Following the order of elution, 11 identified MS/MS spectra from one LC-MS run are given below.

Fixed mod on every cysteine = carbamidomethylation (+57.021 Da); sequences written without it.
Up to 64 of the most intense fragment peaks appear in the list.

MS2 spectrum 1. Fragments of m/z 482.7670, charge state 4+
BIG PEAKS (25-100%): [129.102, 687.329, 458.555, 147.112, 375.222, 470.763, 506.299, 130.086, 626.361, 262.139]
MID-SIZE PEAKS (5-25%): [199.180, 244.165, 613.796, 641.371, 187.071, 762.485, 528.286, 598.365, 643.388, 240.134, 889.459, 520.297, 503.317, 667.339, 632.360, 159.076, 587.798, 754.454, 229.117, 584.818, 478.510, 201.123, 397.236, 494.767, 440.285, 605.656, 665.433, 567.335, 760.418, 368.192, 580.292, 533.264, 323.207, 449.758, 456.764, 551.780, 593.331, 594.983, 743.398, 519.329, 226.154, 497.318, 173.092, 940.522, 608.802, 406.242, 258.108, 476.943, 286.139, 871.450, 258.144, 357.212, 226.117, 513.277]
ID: LIRNEKGEVEQEKLDK
ID confidence: 0.99
Close rivals: nothing close
Intensity explained: 53%
Species: Homo sapiens
Measured neutral mass: 1927.039 Da
Order not shown by the fragments: I2-N4
Explained peaks:
147.11  y1+
262.14  y2+
375.22  y3+
503.32  y4+
632.36  y5+
760.42  y6+
889.46  y7+
494.77  y8++
587.80  y10++
605.66  y15+++
497.32  b4+
626.36  b5+
754.45  b6+
406.24  b7++
940.52  b8+
470.76  b8++
520.30  b9++
584.82  b10++
129.10  y1-H2O+
130.09  y1-NH3+
357.21  y3-H2O+
743.40  y6-NH3+
871.45  y7-H2O+
397.24  b7-H2O++
199.18  a2+
598.37  a5+
478.51  parent-NH3++++
286.14  internal GEV
513.28  internal IRNE
528.29  internal RNEK

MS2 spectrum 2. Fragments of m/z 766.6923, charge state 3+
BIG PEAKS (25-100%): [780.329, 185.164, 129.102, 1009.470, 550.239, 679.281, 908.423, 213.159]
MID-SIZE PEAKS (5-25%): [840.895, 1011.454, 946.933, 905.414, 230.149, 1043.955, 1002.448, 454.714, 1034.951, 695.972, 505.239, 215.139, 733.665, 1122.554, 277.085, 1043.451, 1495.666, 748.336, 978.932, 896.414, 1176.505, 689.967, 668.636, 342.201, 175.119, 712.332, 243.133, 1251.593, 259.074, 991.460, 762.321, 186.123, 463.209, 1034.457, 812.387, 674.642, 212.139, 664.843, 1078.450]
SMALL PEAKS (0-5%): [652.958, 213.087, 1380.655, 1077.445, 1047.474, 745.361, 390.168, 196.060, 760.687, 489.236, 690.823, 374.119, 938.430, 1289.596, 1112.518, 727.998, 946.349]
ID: VLEM(ox)EGKDEEITKTESQCR
ID confidence: 0.99
Close rivals: nothing close
Intensity explained: 83%
Species: Homo sapiens
Measured neutral mass: 2297.055 Da
Order not shown by the fragments: Q17-C18
Explained peaks:
175.12  y1+
463.21  y3+
550.24  y4+
679.28  y5+
780.33  y6+
908.42  y7+
454.71  y7++
1009.47  y8+
505.24  y8++
1122.55  y9+
1251.59  y10+
690.82  y11++
1495.67  y12+
748.34  y12++
812.39  y13++
840.90  y14++
905.41  y15++
978.93  y16++
652.96  y16+++
1043.45  y17++
695.97  y17+++
733.67  y18+++
213.16  b2+
342.20  b3+
489.24  b4+
1176.51  b10+
1289.60  b11+
762.32  y6-H2O+
991.46  y8-H2O+
896.41  y15-H2O++
946.93  y16-CH4SO++
1011.45  y17-CH4SO++
1034.46  y17-H2O++
1034.95  y17-NH3++
185.16  a2+
745.36  parent-CH4SO+++
760.69  parent-H2O+++
186.12  internal GK
212.14  internal TK-H2O
215.14  internal IT
230.15  internal TK
243.13  internal LE
259.07  internal EM(ox)-H2O
277.09  internal EM(ox)
374.12  internal DEE
390.17  internal LEM(ox)
1043.96  y17++ iso1

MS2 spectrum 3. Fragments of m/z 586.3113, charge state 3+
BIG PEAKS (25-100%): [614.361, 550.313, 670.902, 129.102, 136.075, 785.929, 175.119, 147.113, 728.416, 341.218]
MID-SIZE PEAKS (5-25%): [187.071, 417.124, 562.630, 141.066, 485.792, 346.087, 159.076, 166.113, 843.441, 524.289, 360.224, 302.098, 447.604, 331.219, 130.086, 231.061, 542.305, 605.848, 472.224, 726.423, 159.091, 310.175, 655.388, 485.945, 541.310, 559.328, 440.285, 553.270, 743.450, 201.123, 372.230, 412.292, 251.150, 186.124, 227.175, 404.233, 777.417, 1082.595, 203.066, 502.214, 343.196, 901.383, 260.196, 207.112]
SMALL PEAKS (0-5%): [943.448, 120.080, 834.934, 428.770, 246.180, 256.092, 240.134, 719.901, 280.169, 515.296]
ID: AN(deam)DDLKENIAIVERR
ID confidence: 0.99
Close rivals: nothing close
Intensity explained: 66%
Measured neutral mass: 1755.912 Da
Order not shown by the fragments: A10-I11, V12-E13
Explained peaks:
175.12  y1+
331.22  y2+
166.11  y2++
559.33  y4+
280.17  y4++
743.45  y6+
372.23  y6++
428.77  y7++
485.79  y8++
550.31  y9++
614.36  y10++
670.90  y11++
728.42  y12++
485.95  y12+++
785.93  y13++
524.29  y13+++
843.44  y14++
562.63  y14+++
187.07  b2+
302.10  b3+
417.12  b4+
901.38  b8+
542.31  y4-NH3+
655.39  y5-NH3+
726.42  y6-NH3+
1082.60  y9-NH3+
541.31  y9-H2O++
605.85  y10-NH3++
719.90  y12-NH3++
777.42  y13-NH3++
834.93  y14-NH3++
159.08  a2+
203.07  internal N(deam)D-CO
231.06  internal N(deam)D
346.09  internal N(deam)DD

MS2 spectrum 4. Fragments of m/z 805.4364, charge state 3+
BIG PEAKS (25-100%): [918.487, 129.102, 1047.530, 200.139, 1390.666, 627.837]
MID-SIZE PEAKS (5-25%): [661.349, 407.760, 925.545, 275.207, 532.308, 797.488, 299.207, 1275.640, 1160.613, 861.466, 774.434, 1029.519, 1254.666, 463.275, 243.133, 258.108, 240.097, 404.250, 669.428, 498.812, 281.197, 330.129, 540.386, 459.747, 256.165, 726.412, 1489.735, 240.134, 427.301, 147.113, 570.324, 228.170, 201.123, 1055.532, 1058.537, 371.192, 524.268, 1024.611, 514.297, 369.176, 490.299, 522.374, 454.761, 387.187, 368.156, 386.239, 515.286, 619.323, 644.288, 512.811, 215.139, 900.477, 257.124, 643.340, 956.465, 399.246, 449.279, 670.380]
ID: AKVKLEQQVDDLEGSLEQEKK
ID confidence: 0.99
Close rivals: nothing close
Intensity explained: 88%
Species: Homo sapiens
Measured neutral mass: 2413.287 Da
Order not shown by the fragments: A1-K2
Explained peaks:
147.11  y1+
275.21  y2+
404.25  y3+
532.31  y4+
661.35  y5+
774.43  y6+
861.47  y7+
918.49  y8+
459.75  y8++
1047.53  y9+
524.27  y9++
1160.61  y10+
1275.64  y11+
1390.67  y12+
1489.74  y13+
1058.54  y18++
200.14  b2+
299.21  b3+
427.30  b4+
540.39  b5+
669.43  b6+
797.49  b7+
399.25  b7++
925.55  b8+
463.28  b8++
1024.61  b9+
512.81  b9++
570.32  b10++
1254.67  b11+
627.84  b11++
129.10  y1-H2O+
386.24  y3-H2O+
514.30  y4-H2O+
515.29  y4-NH3+
643.34  y5-H2O+
900.48  y8-H2O+
1029.52  y9-H2O+
281.20  b3-H2O+
522.37  b5-H2O+
454.76  b8-NH3++
619.32  b11-NH3++
201.12  internal SL
215.14  internal LE-CO
228.17  internal KV
240.10  internal EQ-H2O
243.13  internal LE
257.12  internal QQ
258.11  internal EQ
330.13  internal VDD
371.19  internal LEQ
387.19  internal LEGS

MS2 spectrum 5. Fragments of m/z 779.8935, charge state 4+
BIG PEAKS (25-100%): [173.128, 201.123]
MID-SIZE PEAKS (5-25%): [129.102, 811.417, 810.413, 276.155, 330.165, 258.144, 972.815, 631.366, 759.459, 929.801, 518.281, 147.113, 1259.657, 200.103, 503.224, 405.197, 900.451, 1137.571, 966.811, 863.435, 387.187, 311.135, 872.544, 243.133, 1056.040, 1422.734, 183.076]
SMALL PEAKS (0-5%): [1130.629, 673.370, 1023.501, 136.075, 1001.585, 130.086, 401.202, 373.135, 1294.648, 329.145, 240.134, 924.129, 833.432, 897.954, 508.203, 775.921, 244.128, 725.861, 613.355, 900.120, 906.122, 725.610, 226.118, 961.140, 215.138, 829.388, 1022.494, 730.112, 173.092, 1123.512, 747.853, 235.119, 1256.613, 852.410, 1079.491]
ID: SLEAQADKYSTKEDKYEEEIKLLEEK
ID confidence: 0.99
Close rivals: nothing close
Intensity explained: 73%
Species: Homo sapiens
Measured neutral mass: 3115.545 Da
Order not shown by the fragments: S1-L2, A6-K8, S10-K12, Y16-E17
Explained peaks:
147.11  y1+
276.16  y2+
405.20  y3+
518.28  y4+
631.37  y5+
759.46  y6+
872.54  y7+
1001.59  y8+
1130.63  y9+
1422.73  y11+
775.92  y12++
833.43  y13++
897.95  y14++
1056.04  y17++
1137.57  y18++
1294.65  y21++
863.44  y21+++
906.12  y22+++
929.80  y23+++
972.82  y24+++
201.12  b2+
330.17  b3+
401.20  b4+
129.10  y1-H2O+
130.09  y1-NH3+
258.14  y2-H2O+
387.19  y3-H2O+
613.36  y5-H2O+
173.13  a2+
200.10  internal AQ
215.14  internal LE-CO
243.13  internal LE
244.13  internal DK
311.14  internal EAQ-H2O
329.15  internal EAQ
136.08  Y immonium

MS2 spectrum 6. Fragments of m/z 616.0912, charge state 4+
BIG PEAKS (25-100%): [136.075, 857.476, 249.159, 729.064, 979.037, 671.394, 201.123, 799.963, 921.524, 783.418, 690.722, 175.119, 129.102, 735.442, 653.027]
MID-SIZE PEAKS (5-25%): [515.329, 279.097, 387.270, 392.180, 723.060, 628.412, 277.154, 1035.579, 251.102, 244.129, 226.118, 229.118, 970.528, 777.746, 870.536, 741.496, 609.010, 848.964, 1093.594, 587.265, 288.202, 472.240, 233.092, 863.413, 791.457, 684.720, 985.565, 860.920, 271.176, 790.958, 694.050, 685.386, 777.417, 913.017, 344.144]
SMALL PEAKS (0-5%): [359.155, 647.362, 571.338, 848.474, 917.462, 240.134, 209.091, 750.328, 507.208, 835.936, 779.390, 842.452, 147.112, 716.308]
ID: LYDLDKDEKISRDELLQVLR
ID confidence: 0.99
Close rivals: nothing close
Intensity explained: 86%
Species: Homo sapiens
Measured neutral mass: 2460.336 Da
Order not shown by the fragments: I10-S11
Explained peaks:
175.12  y1+
288.20  y2+
387.27  y3+
515.33  y4+
628.41  y5+
741.50  y6+
870.54  y7+
985.57  y8+
571.34  y9++
671.39  y11++
735.44  y12++
799.96  y13++
857.48  y14++
921.52  y15++
979.04  y16++
653.03  y16+++
1035.58  y17++
690.72  y17+++
729.06  y18+++
783.42  y19+++
277.15  b2+
392.18  b3+
863.41  b7+
860.92  b14++
917.46  b15++
271.18  y2-NH3+
790.96  y13-H2O++
791.46  y13-NH3++
848.47  y14-H2O++
848.96  y14-NH3++
913.02  y15-NH3++
970.53  y16-NH3++
249.16  a2+
201.12  internal IS
229.12  internal DL
244.13  internal DK
251.10  internal YD-CO
279.10  internal YD
344.14  internal DLD
359.16  internal DKD
472.24  internal DLDK
507.21  internal YDLD
136.08  Y immonium

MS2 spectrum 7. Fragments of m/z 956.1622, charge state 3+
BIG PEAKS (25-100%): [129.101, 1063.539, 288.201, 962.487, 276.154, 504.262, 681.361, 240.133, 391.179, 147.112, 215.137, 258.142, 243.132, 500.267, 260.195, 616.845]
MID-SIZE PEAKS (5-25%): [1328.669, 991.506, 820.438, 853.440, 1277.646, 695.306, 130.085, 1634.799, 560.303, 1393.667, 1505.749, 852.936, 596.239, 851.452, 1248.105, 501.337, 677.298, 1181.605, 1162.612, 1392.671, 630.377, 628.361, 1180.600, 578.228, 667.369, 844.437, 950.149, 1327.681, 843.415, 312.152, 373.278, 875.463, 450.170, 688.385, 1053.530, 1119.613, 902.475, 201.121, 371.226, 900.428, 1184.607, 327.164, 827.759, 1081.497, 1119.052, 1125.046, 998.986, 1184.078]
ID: LEKEKSEFKLELDDVTSNMEQIIK
ID confidence: 0.99
Close rivals: nothing close
Intensity explained: 63%
Measured neutral mass: 2865.465 Da
Order not shown by the fragments: L1-E2, S6-E7
Explained peaks:
147.11  y1+
260.20  y2+
373.28  y3+
501.34  y4+
630.38  y5+
875.46  y7+
962.49  y8+
1063.54  y9+
1162.61  y10+
1277.65  y11+
1392.67  y12+
1505.75  y13+
1634.80  y14+
243.13  b2+
371.23  b3+
500.27  b4+
628.36  b5+
844.44  b7+
991.51  b8+
1119.61  b9+
560.30  b9++
616.85  b10++
681.36  b11++
852.94  b14++
902.48  b15++
1053.53  b18++
1119.05  b19++
129.10  y1-H2O+
130.09  y1-NH3+
215.14  a2+
950.15  parent-H2O+++
201.12  internal VT
240.13  internal EK-H2O
258.14  internal EK
853.44  b14++ iso1
1393.67  y12+ iso1

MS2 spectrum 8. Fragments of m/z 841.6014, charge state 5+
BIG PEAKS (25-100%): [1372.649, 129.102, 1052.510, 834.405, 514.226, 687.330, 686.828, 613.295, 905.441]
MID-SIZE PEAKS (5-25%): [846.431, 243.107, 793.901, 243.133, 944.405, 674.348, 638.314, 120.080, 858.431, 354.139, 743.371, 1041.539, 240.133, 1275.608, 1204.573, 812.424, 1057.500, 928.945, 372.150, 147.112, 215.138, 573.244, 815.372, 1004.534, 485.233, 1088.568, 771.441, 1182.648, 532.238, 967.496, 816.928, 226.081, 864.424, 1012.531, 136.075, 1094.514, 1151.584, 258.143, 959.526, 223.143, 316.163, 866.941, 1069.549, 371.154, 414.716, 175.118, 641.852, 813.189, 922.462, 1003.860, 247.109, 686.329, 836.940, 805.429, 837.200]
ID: M(ox)VKDALTAIEKPTGDEQSSGCLENQLPAFLEELCHEK
ID confidence: 0.99
Close rivals: nothing close
Intensity explained: 58%
Species: Homo sapiens
Measured neutral mass: 4202.971 Da
Order not shown by the fragments: M1-V2, K3-L6, T7-A8, K11-D15, S18-L22, N24-Q25, C34-E36
Explained peaks:
147.11  y1+
573.24  y4+
686.33  y5+
815.37  y6+
944.41  y7+
1057.50  y8+
1204.57  y9+
1275.61  y10+
638.31  y10++
1372.65  y11+
686.83  y11++
743.37  y12++
864.42  y14++
928.95  y15++
247.11  b2+
674.35  b6+
846.43  b8+
959.53  b9+
1088.57  b10+
793.90  b15++
858.43  b16++
922.46  b17++
129.10  y1-H2O+
258.14  y2-H2O+
414.72  b8-H2O++
215.14  internal LT
243.11  internal NQ
243.13  internal IE
316.16  internal PAF
354.14  internal ENQ-H2O
371.15  internal PTGD
372.15  internal ENQ
485.23  internal LENQ
687.33  internal PAFLEE
120.08  F immonium

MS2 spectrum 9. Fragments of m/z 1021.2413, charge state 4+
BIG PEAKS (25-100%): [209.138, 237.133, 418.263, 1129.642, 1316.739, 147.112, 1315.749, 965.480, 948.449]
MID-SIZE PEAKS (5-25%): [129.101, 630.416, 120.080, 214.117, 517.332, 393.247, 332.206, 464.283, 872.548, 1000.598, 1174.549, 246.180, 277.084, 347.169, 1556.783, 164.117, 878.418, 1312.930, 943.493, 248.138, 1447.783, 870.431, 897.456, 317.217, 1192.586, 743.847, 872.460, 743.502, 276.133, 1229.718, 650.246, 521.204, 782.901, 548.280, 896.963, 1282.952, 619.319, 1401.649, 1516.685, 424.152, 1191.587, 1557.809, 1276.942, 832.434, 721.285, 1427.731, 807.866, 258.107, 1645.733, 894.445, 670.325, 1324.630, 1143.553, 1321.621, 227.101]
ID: HVLATLGERLTEDEVEKLM(ox)AGQEDSNGCINYEAFVK
ID confidence: 0.90
Close rivals: nothing close
Intensity explained: 37%
Species: Homo sapiens
Measured neutral mass: 4080.936 Da
Order not shown by the fragments: H1-V2, L3-E14, K17-Q22, S25-G27, C28-I29, N30-E32
Explained peaks:
147.11  y1+
246.18  y2+
393.25  y3+
464.28  y4+
870.43  y7+
1143.55  y9+
1401.65  y12+
1516.69  y13+
1645.73  y14+
237.13  b2+
782.90  b14++
832.43  b15++
896.96  b16++
894.45  b24+++
129.10  y1-H2O+
332.21  b3-H2O+
209.14  a2+
120.08  F immonium

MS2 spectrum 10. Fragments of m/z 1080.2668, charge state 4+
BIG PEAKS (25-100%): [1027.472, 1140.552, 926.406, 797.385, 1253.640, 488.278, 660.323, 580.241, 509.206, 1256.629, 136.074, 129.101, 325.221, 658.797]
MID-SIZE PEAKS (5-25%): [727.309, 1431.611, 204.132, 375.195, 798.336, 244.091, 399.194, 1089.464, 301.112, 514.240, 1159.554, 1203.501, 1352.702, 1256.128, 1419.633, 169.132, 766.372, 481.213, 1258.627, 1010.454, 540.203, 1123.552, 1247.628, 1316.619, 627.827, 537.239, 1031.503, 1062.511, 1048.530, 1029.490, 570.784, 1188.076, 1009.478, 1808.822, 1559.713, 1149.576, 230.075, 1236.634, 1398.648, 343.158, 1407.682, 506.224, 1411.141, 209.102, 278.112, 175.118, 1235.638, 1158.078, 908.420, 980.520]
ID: (carb)-EGAAHAFAQYNLDQFTPVKIEGYEDQVLITEHGDLGNGK
ID confidence: 0.90
Close rivals: nothing close
Intensity explained: 78%
Species: Homo sapiens
Measured neutral mass: 4317.038 Da
Order not shown by the fragments: E1-G2, A4-H5, Q14-T16, P17-V18, K19-E24, T30-E31, G33-D34, G36-N37, G38-K39
Explained peaks:
204.13  y2+
375.20  y4+
488.28  y5+
660.32  y7+
797.39  y8+
399.19  y8++
1027.47  y10+
514.24  y10++
343.16  y10+++
1140.55  y11+
570.78  y11++
1253.64  y12+
1352.70  y13+
1158.08  y21++
1256.13  y23++
230.08  b2+
301.11  b3+
509.21  b5+
580.24  b6+
727.31  b7+
798.34  b8+
926.41  b9+
1089.46  b10+
1203.50  b11+
658.80  b12++
1431.61  b13+
908.42  b24+++
1419.63  b25++
129.10  y1-H2O+
1010.45  y10-NH3+
1235.64  y12-H2O+
1247.63  y23-NH3++
1411.14  b25-NH3++
481.21  a5+
209.10  internal AH
244.09  internal DQ
278.11  internal YN
325.22  internal PVK
506.22  internal YNLD
136.07  Y immonium
1236.63  y12-H2O+ iso1
1256.63  y23++ iso1

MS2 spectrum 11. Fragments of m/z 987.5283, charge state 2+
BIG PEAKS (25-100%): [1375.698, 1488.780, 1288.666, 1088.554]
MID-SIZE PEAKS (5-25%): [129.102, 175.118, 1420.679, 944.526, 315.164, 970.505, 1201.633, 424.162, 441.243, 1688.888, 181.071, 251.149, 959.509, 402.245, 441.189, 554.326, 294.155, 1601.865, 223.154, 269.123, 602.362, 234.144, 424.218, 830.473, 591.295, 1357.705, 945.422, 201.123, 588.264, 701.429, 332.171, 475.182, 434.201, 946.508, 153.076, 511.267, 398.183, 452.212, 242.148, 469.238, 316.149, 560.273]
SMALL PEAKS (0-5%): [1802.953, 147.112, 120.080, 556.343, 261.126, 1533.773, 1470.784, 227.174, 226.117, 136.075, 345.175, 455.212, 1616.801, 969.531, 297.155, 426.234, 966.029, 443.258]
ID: (carb)-KNSLISSLEEEVSILNR
ID confidence: 0.99
Close rivals: nothing close
Intensity explained: 55%
Species: Homo sapiens
Measured neutral mass: 1973.042 Da
Order not shown by the fragments: S13-I14, L15-N16
Explained peaks:
175.12  y1+
402.25  y3+
602.36  y5+
701.43  y6+
830.47  y7+
959.51  y8+
1088.55  y9+
1201.63  y10+
1288.67  y11+
1375.70  y12+
1488.78  y13+
1601.87  y14+
1688.89  y15+
1802.95  y16+
1357.71  y12-H2O+
1470.78  y13-H2O+
269.12  b2-NH3+
469.24  b4-NH3+
201.12  internal SL
227.17  internal LI
297.16  internal NSL-H2O
315.16  internal NSL
316.15  internal EVS

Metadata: Organism: Homo sapiens. Recorded for this sample: clinical group: histologically normal; time: fetal; material: heart; extract: basic reversed-phase peptide fractionation; method: basic reversed-phase fractionation, LTQ Orbitrap Elite; fraction: 08. Digestion of the proteins employed trypsin. Peptide fragmentation: HCD.